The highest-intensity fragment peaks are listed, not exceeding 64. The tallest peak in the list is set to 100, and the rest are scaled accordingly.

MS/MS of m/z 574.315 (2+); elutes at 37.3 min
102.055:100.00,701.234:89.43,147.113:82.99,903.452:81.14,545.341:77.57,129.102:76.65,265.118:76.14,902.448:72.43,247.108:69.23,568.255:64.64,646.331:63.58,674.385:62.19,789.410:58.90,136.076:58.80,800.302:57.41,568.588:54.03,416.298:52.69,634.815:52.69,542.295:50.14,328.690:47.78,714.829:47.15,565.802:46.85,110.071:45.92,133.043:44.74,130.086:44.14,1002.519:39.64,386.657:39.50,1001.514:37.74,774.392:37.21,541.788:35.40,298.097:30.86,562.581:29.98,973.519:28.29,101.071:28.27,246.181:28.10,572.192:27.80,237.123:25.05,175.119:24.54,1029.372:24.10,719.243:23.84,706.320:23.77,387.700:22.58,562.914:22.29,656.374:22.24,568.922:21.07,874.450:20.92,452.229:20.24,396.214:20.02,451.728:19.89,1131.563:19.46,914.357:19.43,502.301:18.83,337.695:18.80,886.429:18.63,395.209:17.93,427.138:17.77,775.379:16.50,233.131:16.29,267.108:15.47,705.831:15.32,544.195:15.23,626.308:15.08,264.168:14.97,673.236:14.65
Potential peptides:
#1 IRNFDQQVK - good
Chemical formula: C50H82N16O15 | Share of listed intensity explained: 26% | Bond coverage: 4 of 8
Peak labels:
101.07	imm Q
129.10	y_1-H2O
130.09	y_1-NH3
147.11	y_1
246.18	y_2
387.70	b_6²⁺
451.73	b_7²⁺
452.23	b_7²⁺+i
502.30	y_4
565.80	p-NH3²⁺
646.33	b_5
774.39	b_6
874.45	a_7
902.45	b_7
973.52	a_8
1001.51	b_8
Probably mixed in: EYC(cam)HEVNDEELRK, charge 3, m/z 574.26; its peaks: y_3 416.30, y_4 545.34, y_5 674.39, b_5 719.24, y_6 789.41, y_7 903.45, y_8 1002.52, y_9 1131.56

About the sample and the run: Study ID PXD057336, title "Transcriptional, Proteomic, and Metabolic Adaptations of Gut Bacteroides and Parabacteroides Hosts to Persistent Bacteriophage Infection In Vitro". The enzyme used for digestion was trypsin. Fragment spectra were generated by HCD and measured on Orbitrap Exploris 480.